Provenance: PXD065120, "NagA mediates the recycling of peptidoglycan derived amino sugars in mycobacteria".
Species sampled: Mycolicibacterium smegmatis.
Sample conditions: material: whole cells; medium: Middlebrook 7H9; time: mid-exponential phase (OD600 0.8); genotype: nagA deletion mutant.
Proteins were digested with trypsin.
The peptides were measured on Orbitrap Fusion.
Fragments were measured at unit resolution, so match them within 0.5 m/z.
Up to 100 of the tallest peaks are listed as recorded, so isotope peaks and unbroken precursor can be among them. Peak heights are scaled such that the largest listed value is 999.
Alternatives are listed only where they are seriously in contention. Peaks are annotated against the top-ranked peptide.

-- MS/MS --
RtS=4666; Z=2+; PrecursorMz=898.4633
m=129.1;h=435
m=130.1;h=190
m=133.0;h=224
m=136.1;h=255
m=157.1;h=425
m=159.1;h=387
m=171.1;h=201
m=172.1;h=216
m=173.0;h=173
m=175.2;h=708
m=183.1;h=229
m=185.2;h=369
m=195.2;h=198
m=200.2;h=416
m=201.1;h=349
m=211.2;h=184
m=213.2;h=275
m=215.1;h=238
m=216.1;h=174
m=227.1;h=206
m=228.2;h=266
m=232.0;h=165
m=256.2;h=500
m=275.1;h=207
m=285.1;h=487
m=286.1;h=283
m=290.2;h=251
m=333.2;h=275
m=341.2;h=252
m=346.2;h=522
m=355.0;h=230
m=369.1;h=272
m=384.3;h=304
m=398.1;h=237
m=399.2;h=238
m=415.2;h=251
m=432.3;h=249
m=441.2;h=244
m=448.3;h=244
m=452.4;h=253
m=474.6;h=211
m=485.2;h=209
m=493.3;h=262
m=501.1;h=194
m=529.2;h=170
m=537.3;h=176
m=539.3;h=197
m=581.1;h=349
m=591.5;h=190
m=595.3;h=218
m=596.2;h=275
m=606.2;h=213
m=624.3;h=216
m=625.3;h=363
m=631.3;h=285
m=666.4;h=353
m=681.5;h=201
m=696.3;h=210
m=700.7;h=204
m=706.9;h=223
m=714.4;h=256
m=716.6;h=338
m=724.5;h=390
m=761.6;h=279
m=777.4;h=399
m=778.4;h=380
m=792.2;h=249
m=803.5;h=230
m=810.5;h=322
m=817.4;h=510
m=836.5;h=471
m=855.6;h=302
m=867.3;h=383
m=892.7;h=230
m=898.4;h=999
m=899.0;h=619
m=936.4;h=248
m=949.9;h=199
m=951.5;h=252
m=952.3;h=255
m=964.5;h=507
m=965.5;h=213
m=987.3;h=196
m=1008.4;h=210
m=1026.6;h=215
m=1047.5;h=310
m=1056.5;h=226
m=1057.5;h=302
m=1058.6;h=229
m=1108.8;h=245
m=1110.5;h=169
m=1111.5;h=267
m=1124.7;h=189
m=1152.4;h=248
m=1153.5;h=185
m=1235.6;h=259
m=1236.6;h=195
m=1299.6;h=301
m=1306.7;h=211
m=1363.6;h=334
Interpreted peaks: 129.1 a2; 136.1 Imm-Y; 157.1 b2; 175.2 y1; 228.2 a3 or y2-H2O; 256.2 b3; 333.2 y3; 432.3 y4; 537.3 b7-NH3; 595.3 y5; 666.4 y6; 714.4 y15(2+); 836.5 y8; 964.5 y10; 965.5 y10 13C; 1111.5 y11; 1299.6 y13
Leading candidate: VGVLGAGMM(+15.99)GAGIAYVSAR
Conf.: 90%
Not ruled out: VGVLGAGM(+15.99)MGAGIAYVSAR 5%
Matched intensity: 21%
Cleavages seen: 12 of 18
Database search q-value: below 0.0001
Protein's organism: Mycolicibacterium smegmatis
Precursor neutral mass: 1794.912 Da